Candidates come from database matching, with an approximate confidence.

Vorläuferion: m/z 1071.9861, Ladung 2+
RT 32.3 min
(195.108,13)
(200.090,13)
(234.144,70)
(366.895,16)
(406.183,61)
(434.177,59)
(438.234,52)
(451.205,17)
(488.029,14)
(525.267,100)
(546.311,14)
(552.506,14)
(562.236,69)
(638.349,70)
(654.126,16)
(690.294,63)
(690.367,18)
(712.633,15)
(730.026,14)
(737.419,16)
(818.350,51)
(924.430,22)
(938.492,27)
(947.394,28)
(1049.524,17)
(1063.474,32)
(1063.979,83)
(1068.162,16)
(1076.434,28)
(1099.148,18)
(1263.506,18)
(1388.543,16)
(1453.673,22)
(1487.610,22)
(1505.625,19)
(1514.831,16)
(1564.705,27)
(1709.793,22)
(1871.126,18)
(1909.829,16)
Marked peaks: y2 234.14 | y4 438.23 | y5 525.27 | y6 638.35 | y7 737.42 | y10 938.49 | y14 1453.67 | y16 1709.79 | b4 434.18 | b5 562.24 | b6 690.29 | b7 818.35 | b8 947.39 | b9 1076.43 | b14 1505.63 | b18 1909.83 | y11-H2O 1049.52 | y15-NH3 1564.71 | b13-H2O 1388.54 | b14-H2O 1487.61 | a4 406.18 | precursor-NH3^2+ 1063.47 | internal GQHQ 451.21
Suggested sequence: [Gln->pyro-Glu]-QGQHQQQEEEGGSVLSGFSK, probability 0.99
Molecular formula: C89H135N27O35; Monoisotopic mass: 2141.9614 Da; Error: -1.7 ppm; Explained intensity: 73%; Residues the ladder does not order: Q1-H4, G11-S13, G17-F18, S19-K20

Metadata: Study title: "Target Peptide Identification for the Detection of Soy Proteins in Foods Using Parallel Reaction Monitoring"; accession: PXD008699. The sample comes from Glycine max. Recorded for this sample: material: seed (soy ingredient); extract: Tris-HCl urea DTT PVPP buffer, tryptic digest. The protein sample was treated with trypsin for digestion. Instrument: Q Exactive, HCD.